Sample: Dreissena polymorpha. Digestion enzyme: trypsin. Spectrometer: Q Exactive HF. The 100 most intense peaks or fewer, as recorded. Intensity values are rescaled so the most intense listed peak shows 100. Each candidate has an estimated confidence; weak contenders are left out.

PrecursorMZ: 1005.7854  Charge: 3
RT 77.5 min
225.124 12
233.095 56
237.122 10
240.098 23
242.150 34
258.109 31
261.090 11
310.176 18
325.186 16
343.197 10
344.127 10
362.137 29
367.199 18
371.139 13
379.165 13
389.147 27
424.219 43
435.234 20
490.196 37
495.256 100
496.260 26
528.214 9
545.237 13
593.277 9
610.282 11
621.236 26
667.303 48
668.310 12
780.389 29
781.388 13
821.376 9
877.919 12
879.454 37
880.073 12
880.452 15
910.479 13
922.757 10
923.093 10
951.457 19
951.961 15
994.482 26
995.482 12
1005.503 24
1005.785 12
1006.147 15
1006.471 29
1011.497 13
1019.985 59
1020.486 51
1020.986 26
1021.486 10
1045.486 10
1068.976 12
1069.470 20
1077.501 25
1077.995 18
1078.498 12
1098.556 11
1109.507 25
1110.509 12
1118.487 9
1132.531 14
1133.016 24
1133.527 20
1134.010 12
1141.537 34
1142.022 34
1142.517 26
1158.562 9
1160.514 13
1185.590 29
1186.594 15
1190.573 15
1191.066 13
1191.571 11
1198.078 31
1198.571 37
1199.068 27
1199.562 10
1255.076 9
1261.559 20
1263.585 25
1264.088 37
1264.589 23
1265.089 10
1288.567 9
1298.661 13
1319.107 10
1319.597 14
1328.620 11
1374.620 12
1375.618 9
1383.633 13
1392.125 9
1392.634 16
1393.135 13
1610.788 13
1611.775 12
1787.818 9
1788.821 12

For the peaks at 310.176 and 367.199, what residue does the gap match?
The interval measures 57.023 and matches glycine (G), residue mass 57.021.

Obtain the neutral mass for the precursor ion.
By the relation M = (m/z − 1.00728) × 3, M is 3014.334 Da.

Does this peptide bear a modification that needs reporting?
No.

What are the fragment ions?
310.176,y2 +YK
367.199,y3 +G
424.219,y4 +G
495.256,y5 +A
610.282,y6 +D
667.303,y7 +G
780.389,y8 +L
879.454,y9 +V
994.482,y10 +D
1109.507,y11 +D
821.376,y15++
877.919,y16++ +L
951.457,y17++ +F
1019.985,y18++ +H
1077.501,y19++ +D
1141.537,y20++ +Q
1198.078,y21++ +I
1263.585,y22++ +M
1392.125,y24++ +EQ
233.095,b2 +TM
362.137,b3 +E
490.196,b4 +Q
621.236,b5 +M
1374.620,b11
1118.487,b18++
1132.531,y20-H2O++
1133.016,y20-NH3++
1255.076,y22-NH3++
1319.107,y23-NH3++
1383.633,y24-NH3++
344.127,b3-H2O
1005.785,parent+++
240.098,internal EQ-H2O
242.150,internal IQ
258.109,internal EQ
261.090,internal ME
371.139,internal MEQ-H2O
389.147,internal MEQ
496.260,y5 isotope
668.310,y7 isotope
781.388,y8 isotope
880.452,y9 isotope
951.961,y17++ isotope
995.482,y10 isotope
1020.486,y18++ isotope
1020.986,y18++ 2nd isotope
1021.486,y18++ 3rd isotope
1077.995,y19++ isotope
1078.498,y19++ 2nd isotope
1110.509,y11 isotope
1133.527,y20-NH3++ isotope
1198.571,y21++ isotope
1199.068,y21++ 2nd isotope
1199.562,y21++ 3rd isotope
1264.088,y22++ isotope
1264.589,y22++ 2nd isotope
1265.089,y22++ 3rd isotope
1375.618,b11 isotope
1392.634,y24++ isotope
1393.135,y24++ 2nd isotope

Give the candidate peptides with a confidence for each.
1. TMEQMIQDHFLFRNDDDVLGDAGGYK | highly likely

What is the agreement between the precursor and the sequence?
Compared with the calculated m/z (1005.7919), the error amounts to -6.5 ppm.

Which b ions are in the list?
b2, b3, b4, b5, b11 and b18.

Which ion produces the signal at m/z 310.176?
Ion: y2. m/z: 310.176. Corresponds to the last 2 residues (YK), charge 1+.